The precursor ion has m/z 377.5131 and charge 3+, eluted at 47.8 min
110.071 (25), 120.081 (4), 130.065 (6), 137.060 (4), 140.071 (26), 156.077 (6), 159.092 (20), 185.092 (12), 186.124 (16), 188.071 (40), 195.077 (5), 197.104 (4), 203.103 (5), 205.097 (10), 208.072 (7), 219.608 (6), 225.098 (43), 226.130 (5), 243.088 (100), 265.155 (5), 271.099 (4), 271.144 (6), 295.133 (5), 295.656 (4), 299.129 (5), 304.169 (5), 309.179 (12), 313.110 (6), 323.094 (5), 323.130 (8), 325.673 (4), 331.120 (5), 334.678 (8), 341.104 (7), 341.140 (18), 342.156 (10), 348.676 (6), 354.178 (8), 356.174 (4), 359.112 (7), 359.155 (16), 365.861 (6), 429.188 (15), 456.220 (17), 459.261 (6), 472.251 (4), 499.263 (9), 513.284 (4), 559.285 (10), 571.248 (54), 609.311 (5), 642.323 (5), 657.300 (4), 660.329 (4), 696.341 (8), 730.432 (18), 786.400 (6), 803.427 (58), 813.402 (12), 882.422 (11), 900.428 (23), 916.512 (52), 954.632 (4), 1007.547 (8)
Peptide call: ETSRDLSHW (high, 99%)
Molecular formula: C48H71N15O17 | Protein match: Beta-1-syntrophin (SNTB1, Q13884) | Location: 416-424 | Species: Homo sapiens | Residues whose order the peaks leave open: E1-T2
Fragment annotation:
205.097,y1
342.156,y2
429.188,y3
657.300,y5
813.402,y6
900.428,y7
295.133,b5(2+)
882.422,y7-H2O
456.220,b4-H2O
571.248,b5-H2O
203.103,a2
472.251,SRDL internal
110.071,immonium H
159.092,immonium W

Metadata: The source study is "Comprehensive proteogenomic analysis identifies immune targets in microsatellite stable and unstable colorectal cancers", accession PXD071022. Origin (species): Homo sapiens. Sample conditions: material: primary tumor tissue (large intestine); clinical group: colorectal adenocarcinoma; extract: HLA class I peptides (W6/32 immunoprecipitation). The peptides were measured without protease digestion. Instrument = Orbitrap Ascend.